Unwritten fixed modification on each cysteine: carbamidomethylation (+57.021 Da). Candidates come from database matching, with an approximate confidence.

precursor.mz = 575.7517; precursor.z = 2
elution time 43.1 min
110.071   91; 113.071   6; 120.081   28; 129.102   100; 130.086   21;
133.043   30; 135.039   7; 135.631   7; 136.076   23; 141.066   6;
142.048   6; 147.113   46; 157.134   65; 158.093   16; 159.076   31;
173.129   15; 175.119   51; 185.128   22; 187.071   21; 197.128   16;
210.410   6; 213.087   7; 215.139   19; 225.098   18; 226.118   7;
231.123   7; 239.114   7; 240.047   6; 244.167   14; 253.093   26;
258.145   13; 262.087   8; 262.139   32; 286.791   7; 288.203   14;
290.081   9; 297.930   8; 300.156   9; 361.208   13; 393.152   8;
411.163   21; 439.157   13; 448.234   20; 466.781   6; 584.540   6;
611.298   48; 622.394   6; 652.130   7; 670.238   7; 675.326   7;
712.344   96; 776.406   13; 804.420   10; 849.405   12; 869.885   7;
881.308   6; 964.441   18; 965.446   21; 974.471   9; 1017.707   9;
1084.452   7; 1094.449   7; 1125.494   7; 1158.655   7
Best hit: GEN[Deamidated]HTYCIR (confident, 99%)
Precursor mass error: +1.3 ppm; Neutral mass: 1149.489 Da
Interpreted peaks: imm(H) (110.071); imm(C(cam)) (133.043); imm(Y) (136.076); y1-NH3 (158.093); a2 (159.076); y1 (175.119); b2 (187.071); y2 (288.203); a4 (411.163); b4 (439.157); y3 (448.234); y4 (611.298); y5 (712.344); y6 (849.405)

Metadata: In terms of species, the sample is from Homo sapiens. Recorded for this sample: clinical group: histologically normal; time: adult; material: rectum; extract: basic reversed-phase peptide fractionation; method: basic reversed-phase fractionation, LTQ Orbitrap Elite; fraction: 16. Fragmentation by HCD.